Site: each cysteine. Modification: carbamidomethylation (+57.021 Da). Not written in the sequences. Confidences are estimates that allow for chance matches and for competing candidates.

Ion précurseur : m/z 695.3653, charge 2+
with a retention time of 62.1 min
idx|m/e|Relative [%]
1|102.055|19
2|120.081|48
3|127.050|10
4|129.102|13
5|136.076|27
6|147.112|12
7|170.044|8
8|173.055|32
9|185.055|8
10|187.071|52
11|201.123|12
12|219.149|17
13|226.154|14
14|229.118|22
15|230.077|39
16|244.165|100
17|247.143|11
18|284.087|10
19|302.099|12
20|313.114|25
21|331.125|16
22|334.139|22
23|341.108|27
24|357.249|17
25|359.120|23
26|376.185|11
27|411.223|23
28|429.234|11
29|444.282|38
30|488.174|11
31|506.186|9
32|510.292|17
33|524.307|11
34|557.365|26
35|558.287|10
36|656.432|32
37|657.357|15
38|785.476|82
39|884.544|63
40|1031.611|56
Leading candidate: GDGEFVEVISLPK, high
Modified residues: none; Molecular formula: C63H100N14O21; Precursor error: -1.9 ppm; Intensity explained: 85%; From protein: ADP-sugar pyrophosphatase (NUDT5, Q9UKK9); Protein positions: 163-175; Organism: Homo sapiens; Observed mass: 1388.716 Da; Residues whose order the peaks leave open: G1-D2
Peak labels: imm(E) 102.055; imm(F) 120.081; y1-H2O 129.102; y1 147.112; b2 173.055; internal-GE 187.071; internal-IS 201.123; internal-FV-CO 219.149; y2-H2O 226.154; internal-VE 229.118; b3 230.077; y2 244.165; internal-FV 247.143; internal-DGE-H2O 284.087; internal-DGE 302.099; a4 331.125; internal-GEF 334.139; b4-H2O 341.108; y3 357.249; b4 359.120; internal-EFV 376.185; internal-EVIS 429.234; y4 444.282; b5-H2O 488.174; b5 506.186; y5 557.365; y6 656.432; y7 785.476; y8 884.544; y9 1031.611

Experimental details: The biological material was derived from Homo sapiens. The sample: strain: HCA2-hTert; material: primary fibroblasts; genotype: wild type; treatment: heavy SILAC labeling (13C6 Arg, 13C6 Lys); time: 4 days of labeling; medium: SILAC MEM with 15% dialyzed FBS; setting: confluent quiescent culture; fraction: 3. Fragmentation mode: HCD.